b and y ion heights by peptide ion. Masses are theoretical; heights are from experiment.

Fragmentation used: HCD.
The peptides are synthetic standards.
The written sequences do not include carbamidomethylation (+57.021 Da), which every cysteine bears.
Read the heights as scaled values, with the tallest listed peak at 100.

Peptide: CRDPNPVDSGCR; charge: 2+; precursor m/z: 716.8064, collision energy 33
(175.119 35) (y1)
(317.139 9) (b2)
(335.150 10) (y2)
(432.166 71) (b3)
(479.203 100) (y4)
(594.230 5) (y5)
(643.262 14) (b5)
(790.351 20) (y7)
(839.383 10) (b7)
(954.410 81) (b8)
(1001.447 79) (y9)
(1098.463 10) (b10)
(1116.474 15) (y10)

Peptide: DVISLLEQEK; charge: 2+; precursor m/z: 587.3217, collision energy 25
(147.113 47) (y1)
(215.103 99) (b2)
(328.187 36) (b3)
(380.216 8) (y6++)
(404.214 9) (y3)
(415.219 19) (b4)
(480.274 49) (y8++)
(528.303 8) (b5)
(533.257 49) (y4)
(641.387 31) (b6)
(646.341 56) (y5)
(759.425 55) (y6)
(846.457 100) (y7)
(959.541 67) (y8)

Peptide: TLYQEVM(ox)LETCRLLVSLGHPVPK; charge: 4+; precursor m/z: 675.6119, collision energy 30
(147.113 7) (y1)
(215.139 100) (b2)
(244.166 55) (y2)
(317.687 4) (y6++)
(378.202 16) (b3)
(417.745 12) (y8++)
(440.287 27) (y4)
(526.305 7) (y14+++)
(569.319 7) (y15+++)
(577.346 13) (y5)
(607.013 5) (y16+++)
(634.367 23) (y6)
(656.025 22) (y17+++)
(689.048 20) (y18+++)
(732.062 36) (y19+++)
(738.429 5) (y13++)
(747.451 11) (y7)
(774.748 29) (y20+++)
(788.953 39) (y14++)
(827.402 7) (b13++)
(829.103 61) (y21+++)
(834.483 40) (y8)
(853.475 36) (y15++)
(910.017 40) (y16++)
(933.552 33) (y9)
(983.534 31) (y17++)
(1033.068 30) (y18++)
(1097.590 51) (y19++)

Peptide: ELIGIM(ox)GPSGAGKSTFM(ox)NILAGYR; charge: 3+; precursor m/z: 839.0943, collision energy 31
(175.119 29) (y1)
(243.134 100) (b2)
(356.218 8) (b3)
(413.239 28) (b4)
(466.241 39) (y4)
(579.325 62) (y5)
(673.359 6) (b6)
(692.409 17) (y6)
(708.869 7) (y12++)
(737.380 13) (y13++)
(772.898 7) (y14++)
(801.409 19) (y15++)
(806.452 25) (y7)
(844.925 7) (y16++)
(893.451 47) (y17++)
(921.962 76) (y18++)
(953.487 12) (y8)
(995.480 39) (y19++)
(1052.022 9) (y20++)
(1080.532 23) (y21++)
(1100.556 8) (y9)
(1201.603 13) (y10)
(1288.635 27) (y11)
(1473.752 9) (y13)

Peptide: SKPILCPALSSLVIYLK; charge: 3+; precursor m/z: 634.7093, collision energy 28
(147.113 23) (y1)
(216.134 24) (b2)
(260.197 6) (y2)
(350.197 19) (b6++)
(398.723 14) (b7++)
(423.260 21) (y3)
(434.241 26) (b8++)
(490.784 6) (b9++)
(534.299 7) (b10++)
(536.344 30) (y4)
(539.355 13) (b5)
(602.371 24) (y11++)
(682.386 13) (y12++)
(699.386 40) (b6)
(748.497 29) (y6)
(835.529 38) (y7)
(867.476 51) (b8)
(922.561 100) (y8)
(980.560 12) (b9)
(1035.645 37) (y9)
(1067.592 93) (b10)
(1154.624 4) (b11)
(1203.735 19) (y11)

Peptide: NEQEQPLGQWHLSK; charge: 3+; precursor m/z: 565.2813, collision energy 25
(147.113 7) (y1)
(234.145 6) (y2)
(244.093 31) (b2)
(347.229 4) (y3)
(372.151 15) (b3)
(428.227 12) (y7++)
(484.288 5) (y4)
(501.194 7) (b4)
(533.296 100) (y9++)
(597.325 7) (y10++)
(629.253 18) (b5)
(661.846 34) (y11++)
(725.875 56) (y12++)
(790.397 6) (y13++)
(855.447 42) (y7)
(1065.584 35) (y9)

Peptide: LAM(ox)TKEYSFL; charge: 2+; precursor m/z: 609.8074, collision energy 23
(132.102 46) (y1)
(185.128 37) (b2)
(279.170 83) (y2)
(332.164 21) (b3)
(366.202 16) (y3)
(433.212 6) (b4)
(470.726 17) (b8++)
(517.747 50) (y8++)
(529.266 4) (y4)
(544.260 44) (b9++)
(553.265 29) (y9++)
(561.307 5) (b5)
(690.349 11) (b6)
(786.403 20) (y6)
(853.412 32) (b7)
(887.451 46) (y7)
(940.444 100) (b8)
(1034.486 71) (y8)
(1087.513 54) (b9)
(1105.523 25) (y9)

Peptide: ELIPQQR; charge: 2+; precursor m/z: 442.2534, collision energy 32
(175.119 5) (y1)
(243.134 23) (b2)
(264.648 31) (y4++)
(303.178 4) (y2)
(431.236 5) (y3)
(528.289 100) (y4)
(641.373 14) (y5)
(754.457 1) (y6)

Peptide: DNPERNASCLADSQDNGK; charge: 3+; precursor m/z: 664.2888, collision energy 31
(147.113 3) (y1)
(204.134 11) (y2)
(230.077 42) (b2)
(318.177 21) (y3)
(324.651 1) (y6++)
(363.662 1) (b6++)
(399.180 16) (b7++)
(417.683 3) (y8++)
(433.204 19) (y4)
(442.696 7) (b8++)
(474.225 1) (y9++)
(522.712 8) (b9++)
(554.240 1) (y10++)
(561.263 10) (y5)
(579.254 6) (b10++)
(612.274 5) (b5)
(614.772 1) (b11++)
(648.295 48) (y6)
(726.317 5) (b6)
(763.322 95) (y7)
(768.347 5) (y14++)
(797.354 15) (b7)
(832.868 4) (y15++)
(834.359 100) (y8)
(881.395 71) (y16++)
(884.386 20) (b8)
(947.443 27) (y9)
(1044.416 34) (b9)
(1107.474 10) (y10)
(1157.500 6) (b10)
(1194.505 1) (y11)
(1228.537 1) (b11)